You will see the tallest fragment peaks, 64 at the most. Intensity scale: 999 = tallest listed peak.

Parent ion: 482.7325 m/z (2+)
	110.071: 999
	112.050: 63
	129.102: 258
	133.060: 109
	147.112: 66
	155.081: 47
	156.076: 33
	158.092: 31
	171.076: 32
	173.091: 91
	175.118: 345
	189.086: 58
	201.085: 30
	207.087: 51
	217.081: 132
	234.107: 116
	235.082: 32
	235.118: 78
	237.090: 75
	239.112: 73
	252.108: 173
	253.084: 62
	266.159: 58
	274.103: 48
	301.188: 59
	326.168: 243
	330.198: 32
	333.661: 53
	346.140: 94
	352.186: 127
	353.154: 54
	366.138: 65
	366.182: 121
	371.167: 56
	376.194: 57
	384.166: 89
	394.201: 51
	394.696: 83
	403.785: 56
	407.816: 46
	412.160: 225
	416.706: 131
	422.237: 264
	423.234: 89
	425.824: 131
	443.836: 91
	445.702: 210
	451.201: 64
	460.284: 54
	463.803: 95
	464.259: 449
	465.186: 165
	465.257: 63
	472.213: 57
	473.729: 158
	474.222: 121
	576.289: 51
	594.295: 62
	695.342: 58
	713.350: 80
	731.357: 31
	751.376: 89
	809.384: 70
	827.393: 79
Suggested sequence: HNIQTHTN (firm)
PTMs: none
Formula: C39H61N15O14
Precursor mass error: -1.9 ppm
Intensity explained: 37%
Organism: Homo sapiens
Observed mass: 963.450 Da
Residues whose order the peaks leave open: I3-Q4
Matched peaks: 110.071 imm(H) | 133.060 y1 | 217.081 y2-NH3 | 234.107 y2 | 235.082 b2-NH3 | 252.108 b2 | 353.154 y3-H2O | 366.182 b6^2+ | 371.167 y3 | 416.706 b7^2+ | 472.213 y4 | 473.729 prec-H2O^2+ | 474.222 prec-NH3^2+ | 576.289 b5-H2O | 594.295 b5 | 695.342 y6-H2O | 713.350 y6 | 731.357 b6 | 809.384 y7-H2O | 827.393 y7

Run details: Sample organism: Homo sapiens. Sample conditions: extract: multidrug inhibitor bead kinase enrichment; method: 2 m monolithic silica-C18 column, Q Exactive. Precursors were fragmented using HCD.